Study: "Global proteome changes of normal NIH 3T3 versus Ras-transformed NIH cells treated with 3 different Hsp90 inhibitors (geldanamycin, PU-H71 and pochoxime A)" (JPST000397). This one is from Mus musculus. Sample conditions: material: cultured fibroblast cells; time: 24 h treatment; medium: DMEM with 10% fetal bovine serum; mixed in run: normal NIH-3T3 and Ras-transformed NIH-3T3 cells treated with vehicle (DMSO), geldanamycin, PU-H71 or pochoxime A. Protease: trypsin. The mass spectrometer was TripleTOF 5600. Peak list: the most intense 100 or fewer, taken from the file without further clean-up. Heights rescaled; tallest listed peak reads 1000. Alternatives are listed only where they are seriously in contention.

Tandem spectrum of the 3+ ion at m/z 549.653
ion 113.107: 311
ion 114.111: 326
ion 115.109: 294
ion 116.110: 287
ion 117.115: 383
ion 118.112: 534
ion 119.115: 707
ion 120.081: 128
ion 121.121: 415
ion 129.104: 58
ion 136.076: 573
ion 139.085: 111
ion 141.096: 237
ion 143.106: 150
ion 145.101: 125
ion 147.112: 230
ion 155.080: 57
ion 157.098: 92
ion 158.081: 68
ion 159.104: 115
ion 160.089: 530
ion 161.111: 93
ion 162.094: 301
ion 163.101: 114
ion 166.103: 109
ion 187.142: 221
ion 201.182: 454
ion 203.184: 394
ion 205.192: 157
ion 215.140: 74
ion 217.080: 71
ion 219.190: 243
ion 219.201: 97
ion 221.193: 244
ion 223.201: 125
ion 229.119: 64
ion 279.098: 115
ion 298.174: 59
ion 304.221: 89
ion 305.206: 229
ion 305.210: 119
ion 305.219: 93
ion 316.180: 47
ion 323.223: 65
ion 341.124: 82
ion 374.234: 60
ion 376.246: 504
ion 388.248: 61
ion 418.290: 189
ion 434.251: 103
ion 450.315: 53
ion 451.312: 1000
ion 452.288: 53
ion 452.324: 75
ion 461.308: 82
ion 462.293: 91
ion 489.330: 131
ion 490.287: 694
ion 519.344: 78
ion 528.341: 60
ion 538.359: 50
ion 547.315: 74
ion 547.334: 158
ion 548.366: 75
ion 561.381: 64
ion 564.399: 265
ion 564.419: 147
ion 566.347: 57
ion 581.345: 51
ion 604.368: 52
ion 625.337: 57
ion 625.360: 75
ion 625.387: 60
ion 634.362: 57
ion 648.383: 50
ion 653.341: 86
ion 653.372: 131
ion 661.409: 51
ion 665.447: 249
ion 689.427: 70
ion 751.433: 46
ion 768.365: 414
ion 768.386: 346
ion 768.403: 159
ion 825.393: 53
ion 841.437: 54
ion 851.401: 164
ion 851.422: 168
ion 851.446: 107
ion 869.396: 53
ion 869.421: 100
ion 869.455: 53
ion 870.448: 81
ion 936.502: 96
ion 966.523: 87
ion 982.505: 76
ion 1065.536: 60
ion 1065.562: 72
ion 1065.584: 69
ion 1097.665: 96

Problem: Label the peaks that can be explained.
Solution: [(113.107, "tag reporter"), (114.111, "tag reporter"), (115.109, "tag reporter"), (116.110, "tag reporter"), (117.115, "tag reporter"), (118.112, "tag reporter"), (119.115, "tag reporter"), (121.121, "tag reporter"), (136.076, "Y immonium"), (305.210, "tag ion"), (376.246, "b1"), (451.312, "y1"), (462.293, "a2"), (490.287, "b2"), (564.399, "y2"), (625.360, "a3"), (653.341, "b3"), (665.447, "y3"), (768.386, "b4"), (851.422, "b5-H2O"), (869.421, "b5"), (982.505, "b6"), (1065.536, "b7-H2O")]

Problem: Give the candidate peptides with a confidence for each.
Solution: (+304.21)-ANYDTLTLK(+304.21) (99%)

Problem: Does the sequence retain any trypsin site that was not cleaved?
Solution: None were missed.